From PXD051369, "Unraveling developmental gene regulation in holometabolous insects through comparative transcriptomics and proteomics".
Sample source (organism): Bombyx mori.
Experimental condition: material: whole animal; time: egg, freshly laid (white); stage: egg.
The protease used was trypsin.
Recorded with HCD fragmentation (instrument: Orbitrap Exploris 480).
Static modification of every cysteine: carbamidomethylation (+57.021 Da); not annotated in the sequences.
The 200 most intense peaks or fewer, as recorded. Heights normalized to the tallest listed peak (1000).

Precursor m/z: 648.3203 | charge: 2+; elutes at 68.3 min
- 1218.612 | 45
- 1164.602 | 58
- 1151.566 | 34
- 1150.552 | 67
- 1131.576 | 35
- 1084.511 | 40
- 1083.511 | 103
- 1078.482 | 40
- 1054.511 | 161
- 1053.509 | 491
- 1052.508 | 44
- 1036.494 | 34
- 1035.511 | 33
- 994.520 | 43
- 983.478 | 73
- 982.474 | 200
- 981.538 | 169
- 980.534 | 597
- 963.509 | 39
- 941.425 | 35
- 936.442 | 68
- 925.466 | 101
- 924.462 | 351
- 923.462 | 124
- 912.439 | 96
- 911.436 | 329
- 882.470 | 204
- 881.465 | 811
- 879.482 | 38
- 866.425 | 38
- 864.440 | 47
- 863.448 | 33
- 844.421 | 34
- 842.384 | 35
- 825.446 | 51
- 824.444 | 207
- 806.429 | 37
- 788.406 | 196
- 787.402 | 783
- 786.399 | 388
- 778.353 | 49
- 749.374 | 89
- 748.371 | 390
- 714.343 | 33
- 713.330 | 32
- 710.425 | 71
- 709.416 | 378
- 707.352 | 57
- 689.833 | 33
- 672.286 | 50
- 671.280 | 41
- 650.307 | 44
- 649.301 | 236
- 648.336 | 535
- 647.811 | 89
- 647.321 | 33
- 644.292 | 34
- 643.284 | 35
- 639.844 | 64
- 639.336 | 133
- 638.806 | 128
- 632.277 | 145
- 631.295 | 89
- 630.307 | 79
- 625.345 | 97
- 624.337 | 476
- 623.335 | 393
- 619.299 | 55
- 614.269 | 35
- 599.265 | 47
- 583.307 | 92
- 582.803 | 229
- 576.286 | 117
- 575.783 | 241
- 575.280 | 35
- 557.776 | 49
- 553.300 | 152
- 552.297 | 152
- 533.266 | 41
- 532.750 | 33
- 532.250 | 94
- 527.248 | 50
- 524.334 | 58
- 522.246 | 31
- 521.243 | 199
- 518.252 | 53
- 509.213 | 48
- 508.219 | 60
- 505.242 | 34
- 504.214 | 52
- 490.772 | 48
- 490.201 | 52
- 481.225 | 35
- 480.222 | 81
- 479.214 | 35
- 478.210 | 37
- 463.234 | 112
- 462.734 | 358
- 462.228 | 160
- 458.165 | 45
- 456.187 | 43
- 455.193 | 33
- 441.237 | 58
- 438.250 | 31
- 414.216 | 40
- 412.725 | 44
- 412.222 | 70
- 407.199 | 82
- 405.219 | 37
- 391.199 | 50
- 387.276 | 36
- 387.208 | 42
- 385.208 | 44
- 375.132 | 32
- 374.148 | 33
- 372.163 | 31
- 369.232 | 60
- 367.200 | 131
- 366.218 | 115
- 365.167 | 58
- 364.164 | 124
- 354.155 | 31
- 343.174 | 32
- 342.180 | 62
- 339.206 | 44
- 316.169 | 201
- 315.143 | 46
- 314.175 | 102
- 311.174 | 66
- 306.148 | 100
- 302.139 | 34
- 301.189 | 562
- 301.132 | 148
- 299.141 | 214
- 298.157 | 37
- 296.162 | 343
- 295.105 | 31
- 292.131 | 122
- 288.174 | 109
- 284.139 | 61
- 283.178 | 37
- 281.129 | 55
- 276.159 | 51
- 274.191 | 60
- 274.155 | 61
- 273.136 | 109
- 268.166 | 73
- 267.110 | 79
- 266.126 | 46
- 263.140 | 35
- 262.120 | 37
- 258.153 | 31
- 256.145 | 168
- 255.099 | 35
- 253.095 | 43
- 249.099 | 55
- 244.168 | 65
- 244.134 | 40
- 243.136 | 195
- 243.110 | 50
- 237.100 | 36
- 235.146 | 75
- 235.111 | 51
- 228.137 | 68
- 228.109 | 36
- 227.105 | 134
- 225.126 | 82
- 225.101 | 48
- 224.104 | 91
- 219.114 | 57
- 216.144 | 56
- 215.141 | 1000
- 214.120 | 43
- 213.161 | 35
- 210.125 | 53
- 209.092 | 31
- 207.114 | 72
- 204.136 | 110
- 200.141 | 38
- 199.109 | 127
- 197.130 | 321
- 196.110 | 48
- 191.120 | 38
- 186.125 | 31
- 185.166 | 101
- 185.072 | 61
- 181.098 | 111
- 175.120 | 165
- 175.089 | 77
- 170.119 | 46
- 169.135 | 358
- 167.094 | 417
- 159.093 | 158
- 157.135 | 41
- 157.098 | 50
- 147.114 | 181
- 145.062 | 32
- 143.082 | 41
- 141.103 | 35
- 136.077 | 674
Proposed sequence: EIAAYVQNMEK - high, 99%
Modifications: none | Elemental formula: C56H90N14O19S | Theoretical neutral mass: 1294.6227 Da | Precursor mass error: +2.6 ppm | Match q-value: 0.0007 | Observed mass: 1294.626 Da | Order taken from the database: E1-I2, V6-Q7
What each peak is: 136.077 is immonium Y | 147.114 is y1 | 215.141 is a2 | 216.144 is a2 isotope | 225.126 is b2-H2O | 243.136 is b2 | 276.159 is y2 | 296.162 is b3-H2O | 306.148 is internal AAY | 314.175 is b3 | 342.180 is internal VQN | 367.200 is b4-H2O | 385.208 is b4 | 391.199 is internal YVQ | 405.219 is internal AAYV | 407.199 is y3 | 504.214 is y4-NH3 | 505.242 is internal YVQN | 518.252 is y9-H2O 2+ | 521.243 is y4 | 522.246 is y4 isotope | 631.295 is y5-H2O | 632.277 is y5-NH3 | 748.371 is y6 | 749.374 is y6 isotope | 911.436 is y7 | 912.439 is y7 isotope | 982.474 is y8 | 983.478 is y8 isotope | 1036.494 is y9-NH3 | 1053.509 is y9 | 1054.511 is y9 isotope